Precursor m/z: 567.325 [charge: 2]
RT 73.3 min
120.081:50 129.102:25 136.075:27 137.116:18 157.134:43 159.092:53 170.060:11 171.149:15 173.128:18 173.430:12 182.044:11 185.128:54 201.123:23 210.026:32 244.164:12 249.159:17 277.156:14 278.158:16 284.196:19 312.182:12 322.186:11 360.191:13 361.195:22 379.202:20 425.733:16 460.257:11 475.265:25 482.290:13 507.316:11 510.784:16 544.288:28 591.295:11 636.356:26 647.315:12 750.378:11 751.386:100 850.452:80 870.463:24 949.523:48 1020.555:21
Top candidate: LAVVDEWR(+10)K(+8), 0.99
Formula: C39[13C]12H82N8[15N]6O14; Theoretical neutral mass: 1132.6360 Da; Share of listed intensity explained: 53%; Backbone bonds with an ion: 6 of 8; Source protein: N-acylneuraminate cytidylyltransferase (CMAS, Q8NFW8); Residues: 351-359; Measured neutral mass: 1132.635 Da; Order taken from the database: W7-K9
Assignments:
120.081:50[?] 129.102:25[?] 136.075:27[?] 137.116:18[y1-H2O] 157.134:43[a2] 159.092:53[immonium W] 170.060:11[?] 171.149:15[?] 173.128:18[?] 173.430:12[?] 182.044:11[?] 185.128:54[b2] 201.123:23[?] 210.026:32[?] 244.164:12[?] 249.159:17[?] 277.156:14[?] 278.158:16[?] 284.196:19[b3] 312.182:12[?] 322.186:11[?] 360.191:13[?] 361.195:22[?] 379.202:20[?] 425.733:16[y6(2+)] 460.257:11[?] 475.265:25[y7(2+)] 482.290:13[?] 507.316:11[y3] 510.784:16[y8(2+)] 544.288:28[?] 591.295:11[?] 636.356:26[y4] 647.315:12[?] 750.378:11[?] 751.386:100[y5] 850.452:80[y6] 870.463:24[?] 949.523:48[y7] 1020.555:21[y8]

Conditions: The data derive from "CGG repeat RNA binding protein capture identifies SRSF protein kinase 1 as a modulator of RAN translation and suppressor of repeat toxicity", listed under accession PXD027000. Sample origin: Homo sapiens. The study captures proteins bound to CGG repeat RNA inside cells to find regulators of repeat-associated non-AUG (RAN) translation in FXTAS. HEK293T cells were SILAC-labelled, with light cells expressing a PP7-tagged AUG-nLuc control RNA, medium cells a CGG100 repeat RNA and heavy cells a GGGGCC70 repeat RNA. Tagged RNAs were pulled down via FLAG-tagged PP7 coat protein under basal conditions or after thapsigargin-induced stress, in two independent experiments. Conditions of this sample: strain: HEK293T; material: cells; extract: FLAG pull-down of PP7-tagged RNA. Peptides were generated by digestion with trypsin. How were the spectra acquired? On Orbitrap Fusion, using HCD.